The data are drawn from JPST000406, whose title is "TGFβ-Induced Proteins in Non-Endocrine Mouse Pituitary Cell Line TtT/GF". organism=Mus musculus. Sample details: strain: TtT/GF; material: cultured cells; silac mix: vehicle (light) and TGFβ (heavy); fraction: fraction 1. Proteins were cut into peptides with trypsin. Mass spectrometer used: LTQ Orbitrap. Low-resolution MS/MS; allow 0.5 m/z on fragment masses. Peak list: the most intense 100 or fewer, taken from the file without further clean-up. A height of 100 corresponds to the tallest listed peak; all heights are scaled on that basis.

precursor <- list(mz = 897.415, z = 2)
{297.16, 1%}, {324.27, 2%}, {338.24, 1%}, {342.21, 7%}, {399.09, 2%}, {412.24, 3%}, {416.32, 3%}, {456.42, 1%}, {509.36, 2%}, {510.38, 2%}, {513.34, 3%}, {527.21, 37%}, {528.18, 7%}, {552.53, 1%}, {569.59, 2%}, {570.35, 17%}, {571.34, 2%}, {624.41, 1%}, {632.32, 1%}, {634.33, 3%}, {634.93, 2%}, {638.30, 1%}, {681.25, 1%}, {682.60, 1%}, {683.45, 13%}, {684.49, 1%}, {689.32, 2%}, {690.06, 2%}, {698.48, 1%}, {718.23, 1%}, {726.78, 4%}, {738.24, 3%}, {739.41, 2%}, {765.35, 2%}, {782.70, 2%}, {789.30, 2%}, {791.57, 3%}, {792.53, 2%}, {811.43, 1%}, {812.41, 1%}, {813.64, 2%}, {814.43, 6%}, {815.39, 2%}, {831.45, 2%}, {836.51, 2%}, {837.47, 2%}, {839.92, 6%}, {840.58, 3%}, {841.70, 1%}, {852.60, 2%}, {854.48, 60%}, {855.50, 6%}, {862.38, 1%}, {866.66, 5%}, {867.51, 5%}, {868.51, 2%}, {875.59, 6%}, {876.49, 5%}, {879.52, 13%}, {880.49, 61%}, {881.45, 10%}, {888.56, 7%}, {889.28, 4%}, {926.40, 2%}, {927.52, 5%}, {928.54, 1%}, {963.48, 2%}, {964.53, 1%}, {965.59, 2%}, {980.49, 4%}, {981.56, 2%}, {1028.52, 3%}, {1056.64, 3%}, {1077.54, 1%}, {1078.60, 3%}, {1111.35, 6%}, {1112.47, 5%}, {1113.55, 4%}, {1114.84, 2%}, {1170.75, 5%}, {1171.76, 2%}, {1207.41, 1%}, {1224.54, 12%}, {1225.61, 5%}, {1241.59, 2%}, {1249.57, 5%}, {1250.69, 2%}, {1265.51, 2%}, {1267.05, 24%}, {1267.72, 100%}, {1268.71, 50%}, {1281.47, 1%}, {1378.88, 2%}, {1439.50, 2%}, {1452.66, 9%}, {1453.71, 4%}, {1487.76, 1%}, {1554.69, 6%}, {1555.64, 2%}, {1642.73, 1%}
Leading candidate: DPEGQPGGELMLGGTDSK[Label:13C(6)]
Probability: 0.99
Modified residues: a heavy SILAC label on K18; Matched intensity: 56%; Bond coverage: 14 of 17; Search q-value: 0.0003; Observed mass: 1792.815 Da
What each peak is: 342.21 b3+, 399.09 b4+, 509.36 b5-H2O+, 513.34 y5+, 527.21 b5+, 528.18 b5+ isotope, 570.35 y6+, 571.34 y6+ isotope, 634.33 y13++, 683.45 y7+, 684.49 y7+ isotope, 726.78 y15++, 738.24 b8+, 739.41 b8+ isotope, 791.57 y16++, 814.43 y8+, 815.39 y8+ isotope, 839.92 y17++, 867.51 b9+, 868.51 b9+ isotope, 888.56 prec-H2O++, 927.52 y9+, 928.54 y9+ isotope, 980.49 b10+, 981.56 b10+ isotope, 1056.64 y10+, 1111.35 b11+, 1170.75 y12+, 1171.76 y12+ isotope, 1224.54 b12+, 1225.61 b12+ isotope, 1249.57 y13-H2O+, 1267.72 y13+, 1268.71 y13+ isotope, 1439.50 b15+, 1452.66 y15+, 1453.71 y15+ isotope, 1554.69 b16+, 1555.64 b16+ isotope